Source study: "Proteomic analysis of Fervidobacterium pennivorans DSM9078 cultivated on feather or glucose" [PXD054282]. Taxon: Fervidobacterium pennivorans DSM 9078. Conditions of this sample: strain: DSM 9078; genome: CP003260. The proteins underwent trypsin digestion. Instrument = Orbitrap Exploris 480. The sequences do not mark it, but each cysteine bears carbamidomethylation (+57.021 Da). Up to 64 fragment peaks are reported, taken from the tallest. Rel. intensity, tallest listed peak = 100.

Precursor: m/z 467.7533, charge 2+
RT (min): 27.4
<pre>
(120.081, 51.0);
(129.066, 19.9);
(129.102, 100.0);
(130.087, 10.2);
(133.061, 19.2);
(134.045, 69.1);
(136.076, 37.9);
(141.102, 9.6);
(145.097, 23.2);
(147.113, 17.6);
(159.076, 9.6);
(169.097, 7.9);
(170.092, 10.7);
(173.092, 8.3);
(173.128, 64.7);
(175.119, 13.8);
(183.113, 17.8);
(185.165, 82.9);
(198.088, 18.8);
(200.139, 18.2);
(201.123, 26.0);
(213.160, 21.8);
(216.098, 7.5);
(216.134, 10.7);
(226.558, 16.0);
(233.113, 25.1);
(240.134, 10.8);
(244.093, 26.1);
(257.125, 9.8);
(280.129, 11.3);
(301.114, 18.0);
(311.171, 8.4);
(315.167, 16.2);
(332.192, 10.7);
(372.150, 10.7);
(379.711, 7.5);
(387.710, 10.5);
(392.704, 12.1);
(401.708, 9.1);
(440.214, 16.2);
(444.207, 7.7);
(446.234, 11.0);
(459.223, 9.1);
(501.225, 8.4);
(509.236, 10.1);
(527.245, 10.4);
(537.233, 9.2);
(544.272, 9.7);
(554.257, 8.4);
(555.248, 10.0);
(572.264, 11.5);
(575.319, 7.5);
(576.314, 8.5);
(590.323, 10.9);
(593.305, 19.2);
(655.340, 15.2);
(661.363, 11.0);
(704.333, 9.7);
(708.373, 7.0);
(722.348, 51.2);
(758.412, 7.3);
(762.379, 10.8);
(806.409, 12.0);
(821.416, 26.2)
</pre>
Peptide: IVEFNNAK
Estimated confidence: 0.99
Next best: none
Modified residues: none
Theoretical neutral mass: 933.4920 Da
Intensity explained: 39%
Organism: Fervidobacterium pennivorans
Observed mass: 933.492 Da
Residues the ladder does not order: N6-A7
Assignments: 147.113 is y1, 332.192 is y3, 446.234 is y4, 593.305 is y5, 722.348 is y6, 821.416 is y7, 213.160 is b2, 129.102 is y1-H2O, 130.087 is y1-NH3, 200.139 is y2-H2O, 201.123 is y2-NH3, 315.167 is y3-NH3, 704.333 is y6-H2O, 185.165 is a2, 120.081 is Imm-F